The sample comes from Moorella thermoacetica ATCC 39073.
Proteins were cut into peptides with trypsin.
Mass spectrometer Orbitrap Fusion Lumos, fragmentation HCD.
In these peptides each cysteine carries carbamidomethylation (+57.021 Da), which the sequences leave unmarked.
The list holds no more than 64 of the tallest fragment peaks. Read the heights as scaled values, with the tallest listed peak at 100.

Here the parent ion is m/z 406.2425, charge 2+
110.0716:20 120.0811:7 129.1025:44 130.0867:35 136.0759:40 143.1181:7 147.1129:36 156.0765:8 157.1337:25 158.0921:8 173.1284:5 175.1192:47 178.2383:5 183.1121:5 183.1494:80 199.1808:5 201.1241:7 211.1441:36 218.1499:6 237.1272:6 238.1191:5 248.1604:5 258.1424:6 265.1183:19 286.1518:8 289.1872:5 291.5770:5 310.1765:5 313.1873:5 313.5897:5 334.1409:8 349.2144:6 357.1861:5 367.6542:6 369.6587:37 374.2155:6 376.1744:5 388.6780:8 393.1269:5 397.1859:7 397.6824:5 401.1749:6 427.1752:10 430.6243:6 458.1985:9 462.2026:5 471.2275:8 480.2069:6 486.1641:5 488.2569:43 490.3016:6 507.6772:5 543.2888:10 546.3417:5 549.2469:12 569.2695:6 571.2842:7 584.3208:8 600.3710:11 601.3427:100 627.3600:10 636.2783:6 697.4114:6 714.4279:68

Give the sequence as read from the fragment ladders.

With m/z 406.2425 and charge 2+, the precursor has a neutral mass of 810.470 Da.

y series (read from the C-terminus; start 19.018, water plus a proton):
y1 175.1192: +156.1014 = R
y3 374.2155: +199.0963 = a gap that fits A + Q (order open)
y4 488.2569: +114.0414 = N
y5 601.3427: +113.0858 = L/I
y6 714.4279: +113.0852 = L/I
From the last y ion to the intact peptide (MH+): 97.05 = P

Together the steps give PLLN{199.0963}R, with each open stretch written as its mass. Leu and Ile weigh the same, so both are written L.

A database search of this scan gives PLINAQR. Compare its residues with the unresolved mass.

AQ weighs 199.096, for the gap of 199.0963.
Calculated mass 810.471 Da; observed 810.470 Da.

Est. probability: 0.99
Assignments: 175.1192 = y1+ | 374.2155 = y3+ | 488.2569 = y4+ | 601.3427 = y5+ | 714.4279 = y6+ | 211.1441 = b2+ | 158.0921 = y1-NH3+ | 286.1518 = y2-NH3+ | 357.1861 = y3-NH3+ | 471.2275 = y4-NH3+ | 584.3208 = y5-NH3+ | 183.1494 = a2+